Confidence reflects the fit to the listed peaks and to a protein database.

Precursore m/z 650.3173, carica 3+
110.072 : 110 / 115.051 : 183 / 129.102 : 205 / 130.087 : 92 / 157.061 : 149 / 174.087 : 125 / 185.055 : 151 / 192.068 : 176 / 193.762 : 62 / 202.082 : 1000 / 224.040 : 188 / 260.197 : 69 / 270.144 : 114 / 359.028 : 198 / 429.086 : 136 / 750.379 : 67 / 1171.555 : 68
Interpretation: SNLGTLSHELM[Oxidation]DVEM[Oxidation]LK
Est. probability: 60%
Other candidates: n/a
Annotated peaks:
Imm-H 110.072
y1-H2O 129.102
y1-NH3 130.087
a2 174.087
b2-NH3 185.055
b2 202.082
y2 260.197
y6 750.379

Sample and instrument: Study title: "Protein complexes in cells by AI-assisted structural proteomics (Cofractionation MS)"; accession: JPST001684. The biological material was derived from Bacillus subtilis subsp. subtilis str. 168. Sample conditions: strain: 168. Proteolytic enzyme: trypsin. Acquisition instrument: Q Exactive.